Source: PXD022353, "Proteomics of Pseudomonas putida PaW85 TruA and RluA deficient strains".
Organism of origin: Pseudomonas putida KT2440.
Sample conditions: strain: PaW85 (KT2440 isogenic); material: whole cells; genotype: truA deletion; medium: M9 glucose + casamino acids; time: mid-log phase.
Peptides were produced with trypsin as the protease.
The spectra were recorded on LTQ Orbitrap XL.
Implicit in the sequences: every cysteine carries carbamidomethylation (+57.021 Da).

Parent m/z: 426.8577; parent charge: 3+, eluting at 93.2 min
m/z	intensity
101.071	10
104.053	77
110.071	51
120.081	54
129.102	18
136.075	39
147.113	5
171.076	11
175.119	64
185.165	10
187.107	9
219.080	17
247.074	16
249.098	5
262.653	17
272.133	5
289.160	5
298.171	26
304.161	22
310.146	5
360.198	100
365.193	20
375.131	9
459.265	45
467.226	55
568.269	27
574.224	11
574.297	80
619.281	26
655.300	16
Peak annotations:
m/z 101.071: imm(Q)
m/z 104.053: imm(M)
m/z 175.119: y1
m/z 219.080: a2
m/z 247.074: b2
m/z 272.133: y2-NH3
m/z 289.160: y2
m/z 360.198: y3
m/z 375.131: b3
m/z 459.265: y4
m/z 574.224: b5
m/z 574.297: y5
Leading candidate: DMQQAMDVANR (confidence 0.99)
Mods: none
Formula: C49H83N17O19S2
Monoisotopic mass: 1277.5493 Da
Precursor error: +1.6 ppm
Matched intensity: 51%
Cleavages seen: 8 of 10
From protein: Histidinol dehydrogenase (hisD, P59400)
Residues whose order the peaks leave open: D1-M2, Q4-A5